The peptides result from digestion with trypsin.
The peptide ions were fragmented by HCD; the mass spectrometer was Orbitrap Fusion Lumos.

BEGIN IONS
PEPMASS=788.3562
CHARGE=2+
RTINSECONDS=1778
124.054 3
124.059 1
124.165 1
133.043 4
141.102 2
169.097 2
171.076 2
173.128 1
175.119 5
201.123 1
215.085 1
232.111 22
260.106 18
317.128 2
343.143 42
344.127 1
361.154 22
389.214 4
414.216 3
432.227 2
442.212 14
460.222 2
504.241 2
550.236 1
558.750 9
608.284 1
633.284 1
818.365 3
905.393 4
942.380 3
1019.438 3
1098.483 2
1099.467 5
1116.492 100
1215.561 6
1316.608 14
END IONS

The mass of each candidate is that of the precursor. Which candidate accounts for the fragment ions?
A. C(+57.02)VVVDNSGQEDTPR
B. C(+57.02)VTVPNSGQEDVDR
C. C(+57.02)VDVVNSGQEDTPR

Option B.

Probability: 0.99
Annotation:
175.119 → y1
389.214 → y3
504.241 → y4
633.284 → y5
818.365 → y7
905.393 → y8
1019.438 → y9
1116.492 → y10
558.750 → y10++
1215.561 → y11
608.284 → y11++
1316.608 → y12
260.106 → b2
361.154 → b3
460.222 → b4
1098.483 → y10-H2O
1099.467 → y10-NH3
550.236 → y10-NH3++
343.143 → b3-H2O
442.212 → b4-H2O
133.043 → a1
232.111 → a2
432.227 → a4
173.128 → internal VT-CO
201.123 → internal VT